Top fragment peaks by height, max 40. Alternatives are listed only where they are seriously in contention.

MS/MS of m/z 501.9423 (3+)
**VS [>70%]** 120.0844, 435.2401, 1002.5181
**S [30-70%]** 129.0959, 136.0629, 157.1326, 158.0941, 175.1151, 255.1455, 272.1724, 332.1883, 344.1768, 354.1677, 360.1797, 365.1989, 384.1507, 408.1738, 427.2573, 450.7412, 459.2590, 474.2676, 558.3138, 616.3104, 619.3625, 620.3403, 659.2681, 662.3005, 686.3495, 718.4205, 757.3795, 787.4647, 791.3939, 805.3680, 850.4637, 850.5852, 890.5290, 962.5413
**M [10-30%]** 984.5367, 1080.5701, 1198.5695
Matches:
1. AALETGAATVAIYPR (90%)
Modified residues: none
Precursor error: -2.8 ppm
Share of listed intensity explained: 21%
Backbone bonds with an ion: 4 of 14
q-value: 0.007
Protein: Pyruvate carboxylase (Cgl0689, H7C7K2)
Position in protein: 30-44
Observed mass: 1502.805 Da
Order not shown by the fragments: A1-T9, A11-I12, P14-R15
Assignments:
158.0941 → y(1)-NH3
255.1455 → y(2)-NH3
272.1724 → y(2)
435.2401 → y(3)
616.3104 → y(12)-NH3(2+)
619.3625 → y(5)
718.4205 → y(6)

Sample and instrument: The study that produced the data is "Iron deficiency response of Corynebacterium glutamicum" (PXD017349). Species of origin: Corynebacterium glutamicum ATCC 13032. Sample details: strain: ATCC 13032; genotype: wild type; material: cells; medium: glucose minimal medium; time: late exponential phase; treatment: regular iron; dose: 36 µM iron. Proteins were digested with trypsin. Spectra were acquired on TripleTOF 6600.